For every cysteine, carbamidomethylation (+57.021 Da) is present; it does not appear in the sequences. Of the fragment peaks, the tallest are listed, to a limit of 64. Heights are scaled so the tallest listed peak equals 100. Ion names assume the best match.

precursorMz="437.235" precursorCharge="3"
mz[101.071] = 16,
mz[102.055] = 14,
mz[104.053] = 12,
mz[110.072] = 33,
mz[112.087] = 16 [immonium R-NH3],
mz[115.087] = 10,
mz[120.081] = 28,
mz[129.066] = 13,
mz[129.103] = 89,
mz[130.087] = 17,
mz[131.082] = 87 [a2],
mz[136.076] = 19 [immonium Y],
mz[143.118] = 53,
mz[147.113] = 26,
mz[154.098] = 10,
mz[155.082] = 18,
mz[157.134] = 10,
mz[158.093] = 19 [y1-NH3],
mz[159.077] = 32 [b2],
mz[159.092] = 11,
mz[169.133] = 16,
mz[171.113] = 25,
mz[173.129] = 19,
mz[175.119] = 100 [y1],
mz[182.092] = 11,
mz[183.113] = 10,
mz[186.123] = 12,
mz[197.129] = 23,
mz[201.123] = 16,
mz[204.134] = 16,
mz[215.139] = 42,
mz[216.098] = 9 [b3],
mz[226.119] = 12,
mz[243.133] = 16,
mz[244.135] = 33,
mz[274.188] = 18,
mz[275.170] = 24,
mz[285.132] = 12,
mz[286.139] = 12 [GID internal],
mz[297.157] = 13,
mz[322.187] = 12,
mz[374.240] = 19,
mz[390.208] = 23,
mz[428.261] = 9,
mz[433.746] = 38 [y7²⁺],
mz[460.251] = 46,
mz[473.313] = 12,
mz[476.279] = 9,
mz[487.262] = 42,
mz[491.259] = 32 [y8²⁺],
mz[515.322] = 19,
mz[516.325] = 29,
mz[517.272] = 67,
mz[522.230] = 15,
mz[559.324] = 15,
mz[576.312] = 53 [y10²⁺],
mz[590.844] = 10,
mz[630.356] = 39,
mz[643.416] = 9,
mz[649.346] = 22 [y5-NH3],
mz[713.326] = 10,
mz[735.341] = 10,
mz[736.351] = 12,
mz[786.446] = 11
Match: SAGIDSIATYRR
Confidence in the match: very likely, 90%
Alternative assignments: none in contention
Modified residues: none | Bonds covered: 5 of 11 | Protein match: Type VII secretion protein EccCa (eccCa, A0ABY6ID25) | Location: 912-923 | Protein's organism: Streptomyces peucetius | Precursor neutral mass: 1308.683 Da | Order not fixed by the main ion series: S1-A2, S6-R11
Likely co-fragmented peptide: SRDYVNVVVAGK, charge 3, m/z 436.24; its peaks: y1 = 147.113 | y2 = 204.134 | y3 = 275.170 | y4 = 374.240 | b4 = 522.230 | b6 = 735.341

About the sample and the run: Biological source: Streptomyces peucetius subsp. caesius. The proteins underwent trypsin digestion. Fragmentation: HCD; instrument: Q Exactive HF.